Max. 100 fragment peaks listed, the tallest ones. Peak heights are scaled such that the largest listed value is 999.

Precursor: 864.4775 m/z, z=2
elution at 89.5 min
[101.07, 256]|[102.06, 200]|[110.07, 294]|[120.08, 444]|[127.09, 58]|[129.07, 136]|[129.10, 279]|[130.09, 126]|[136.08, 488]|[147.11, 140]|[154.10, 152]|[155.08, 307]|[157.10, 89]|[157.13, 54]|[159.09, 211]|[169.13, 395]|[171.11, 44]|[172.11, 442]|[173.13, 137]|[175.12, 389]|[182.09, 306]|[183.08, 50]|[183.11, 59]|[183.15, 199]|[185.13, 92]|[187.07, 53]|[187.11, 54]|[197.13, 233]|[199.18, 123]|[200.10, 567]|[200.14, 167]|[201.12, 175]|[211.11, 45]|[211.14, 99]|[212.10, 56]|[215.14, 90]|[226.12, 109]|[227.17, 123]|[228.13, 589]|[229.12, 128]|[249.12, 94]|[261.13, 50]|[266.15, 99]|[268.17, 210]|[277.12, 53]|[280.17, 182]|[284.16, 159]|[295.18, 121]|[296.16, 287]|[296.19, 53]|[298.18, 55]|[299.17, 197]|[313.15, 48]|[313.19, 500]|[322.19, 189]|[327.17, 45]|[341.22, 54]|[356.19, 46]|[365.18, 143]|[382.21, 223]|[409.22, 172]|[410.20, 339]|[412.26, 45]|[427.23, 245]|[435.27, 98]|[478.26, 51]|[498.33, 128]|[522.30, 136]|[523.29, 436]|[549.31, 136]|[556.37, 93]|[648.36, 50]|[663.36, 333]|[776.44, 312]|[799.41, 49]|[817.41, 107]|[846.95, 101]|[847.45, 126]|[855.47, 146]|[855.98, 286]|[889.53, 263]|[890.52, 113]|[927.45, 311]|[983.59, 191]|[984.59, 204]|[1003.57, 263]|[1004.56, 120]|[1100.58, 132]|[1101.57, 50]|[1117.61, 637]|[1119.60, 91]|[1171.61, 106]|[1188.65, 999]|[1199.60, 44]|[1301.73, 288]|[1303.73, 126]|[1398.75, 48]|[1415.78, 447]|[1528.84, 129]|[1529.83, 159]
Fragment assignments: y1 +R at 175.12, y2 +F at 322.19, y3 +L at 435.27, y4 +N at 549.31, y5 +N at 663.36, y6 +L at 776.44, y7 +L at 889.53, y8 +N at 1003.57, y9 +N at 1117.61, y10 +A at 1188.65, y11 +L at 1301.73, y12 +N at 1415.78, b2 +QA at 200.10, b3 +I at 313.19, b4 +N at 427.23, y9-NH3 at 1100.58, y12-NH3 at 1398.75, b2-H2O at 182.09, b2-NH3 at 183.08, b3-H2O at 295.18, b3-NH3 at 296.16, b4-H2O at 409.22, b4-NH3 at 410.20, b5-H2O at 522.30, b5-NH3 at 523.29, a1 at 101.07, a2 at 172.11, precursor-H2O++ at 855.47, AI-CO internal at 157.13, AI internal at 185.13, LL-CO internal at 199.18, IN-CO internal at 200.14, LL internal at 227.17, IN internal at 228.13, AIN internal at 299.17, INL internal at 341.22, AINL internal at 412.26, F immonium at 120.08
Best hit: QAINLANNLLNNLFR
Chance of being right: 99%
Modified residues: none | Elemental formula: C76H126N24O22 | Bond coverage: 13 of 14 | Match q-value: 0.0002

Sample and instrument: This one is from Drosophila melanogaster. Enzyme used for proteolysis: trypsin. The measurements used Q Exactive as the mass spectrometer and HCD for fragmentation.